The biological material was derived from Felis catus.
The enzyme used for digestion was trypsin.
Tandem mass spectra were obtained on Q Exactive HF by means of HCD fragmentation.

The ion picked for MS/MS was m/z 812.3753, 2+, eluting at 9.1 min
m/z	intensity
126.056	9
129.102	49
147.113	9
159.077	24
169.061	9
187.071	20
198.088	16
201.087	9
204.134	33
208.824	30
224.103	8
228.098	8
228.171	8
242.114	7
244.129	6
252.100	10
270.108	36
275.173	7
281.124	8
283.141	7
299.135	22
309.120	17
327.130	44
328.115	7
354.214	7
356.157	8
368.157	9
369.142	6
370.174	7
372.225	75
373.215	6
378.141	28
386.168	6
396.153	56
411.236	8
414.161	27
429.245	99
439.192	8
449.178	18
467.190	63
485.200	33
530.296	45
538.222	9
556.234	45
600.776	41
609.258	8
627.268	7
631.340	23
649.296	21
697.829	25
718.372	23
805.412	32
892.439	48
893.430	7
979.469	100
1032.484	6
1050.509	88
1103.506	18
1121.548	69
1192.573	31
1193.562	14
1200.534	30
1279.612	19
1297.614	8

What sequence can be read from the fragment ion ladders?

At charge 2+, a precursor m/z of 812.3753 gives a neutral mass of 1622.736 Da.

Reading the y ions from the C-terminus, with water plus a proton (19.018) as the start:
y1 147.113: +128.095 = K
y2 204.134: +57.021 = G
y3 275.173: +71.039 = A
y4 372.225: +97.052 = P
y5 429.245: +57.020 = G
y6 530.296: +101.051 = T
y7 631.340: +101.044 = T
y8 718.372: +87.032 = S
y9 805.412: +87.040 = S
y10 892.439: +87.027 = S
y11 979.469: +87.030 = S
y12 1050.509: +71.040 = A
y13 1121.548: +71.039 = A
y14 1192.573: +71.025 = A
y15 1279.612: +87.039 = S
Mass difference, last y ion to MH+: 344.13 = a gap, not read here

Sequence with mass gaps: <gap 344.13>SAAASSSSTTGPAGK.

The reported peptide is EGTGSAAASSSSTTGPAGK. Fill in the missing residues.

The gap of 344.13 is EGTG, calculated 344.133.
Peptide mass: 1622.738 Da (calculated).

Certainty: confident
Explained peaks: 979.469 is y11 | 429.245 is y5 | 1050.509 is y12 | 372.225 is y4 | 1121.548 is y13 | 129.102 is y1-H2O | 892.439 is y10 | 530.296 is y6 | 556.234 is b7-H2O | 327.130 is b4-H2O | 270.108 is b3-H2O | 204.134 is y2 | 485.200 is b6-H2O | 805.412 is y9 | 1192.573 is y14 | 414.161 is b5-H2O | 159.077 is a2 | 718.372 is y8 | 631.340 is y7 | 187.071 is b2 | 1279.612 is y15 | 147.113 is y1 | 169.061 is b2-H2O | 354.214 is y4-H2O | 283.141 is int(GPAG) | 275.173 is y3 | 627.268 is b8-H2O | 1032.484 is y12-H2O